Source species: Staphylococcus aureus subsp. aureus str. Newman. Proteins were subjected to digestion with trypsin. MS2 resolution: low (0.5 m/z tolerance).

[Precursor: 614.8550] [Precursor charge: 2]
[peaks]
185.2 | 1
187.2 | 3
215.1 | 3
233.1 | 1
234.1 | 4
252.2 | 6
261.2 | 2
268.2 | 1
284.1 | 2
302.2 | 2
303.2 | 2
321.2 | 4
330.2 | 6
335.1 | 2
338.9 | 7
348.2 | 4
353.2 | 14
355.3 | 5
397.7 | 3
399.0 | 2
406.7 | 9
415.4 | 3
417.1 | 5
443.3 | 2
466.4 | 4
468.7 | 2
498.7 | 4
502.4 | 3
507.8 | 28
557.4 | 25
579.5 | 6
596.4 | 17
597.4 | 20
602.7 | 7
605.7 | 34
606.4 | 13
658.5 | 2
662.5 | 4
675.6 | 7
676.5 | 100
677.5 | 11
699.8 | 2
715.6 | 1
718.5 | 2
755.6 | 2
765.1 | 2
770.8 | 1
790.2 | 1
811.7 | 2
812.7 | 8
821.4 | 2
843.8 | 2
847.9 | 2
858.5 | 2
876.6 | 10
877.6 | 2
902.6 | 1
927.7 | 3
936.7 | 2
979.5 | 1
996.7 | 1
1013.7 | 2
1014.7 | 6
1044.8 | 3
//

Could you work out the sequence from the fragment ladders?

The neutral mass is 1227.695 Da for the 2+ precursor at m/z 614.8550.

Start at 19.018 (water plus a proton) and follow the y series from the C-terminus:
y? 353.2: +334.2 = a gap, left open
y? 466.4: +113.2 = L/I
y? 579.5: +113.1 = L/I
y? 676.5: +97.0 = P
y? 812.7: +136.2 = a gap, left open
y? 927.7: +115.0 = D
y? 1014.7: +87.0 = S
Subtracting the last y ion from MH+: 214.0 = a mass that would fit D + V, or L/I + T

Starting from a proton (1.007), the b series reads from the N-terminus:
b2 215.1: +214.1 = a mass that would fit D + V, or L/I + T
b4 417.1: +202.0 = a mass that would fit A + M, or D + S, or T + T
b? 876.6: +459.5 = a gap, left open
b? 1044.8: +168.2 = a mass that would fit A + P
From the last b ion up to MH+ less water: 165.9 = a gap, left open

Together the steps give [gap 214.1]SD[gap 136.2]PLL[gap 168.2][gap 165.9], with each open stretch written as its mass. L = Leu or Ile.

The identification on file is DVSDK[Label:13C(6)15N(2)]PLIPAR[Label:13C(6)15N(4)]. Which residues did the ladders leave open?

214.1: DV, 214.095 by calculation
136.2: K[Label:13C(6)15N(2)], 136.109 by calculation
168.2: PA, 168.090 by calculation
165.9: R[Label:13C(6)15N(4)], 166.109 by calculation
Total: 1227.694 Da calculated, 1227.695 Da from the precursor.

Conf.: near certain, 99%
Ion assignments:
ion	m/z
y3 +PAR[Label:13C(6)15N(4)]	353.2
y4 +I	466.4
y5 +L	579.5
y6 +P	676.5
y6^2+	338.9
y7 +K[Label:13C(6)15N(2)]	812.7
y7^2+	406.7
y8 +D	927.7
y9 +S	1014.7
y9^2+	507.8
y10^2+ +V	557.4
b2 +DV	215.1
b4 +SD	417.1
b8	876.6
b10 +PA	1044.8
b8-H2O	858.5
a2	187.2
p-H2O^2+	605.7
y6 isotope	677.5
b8 isotope	877.6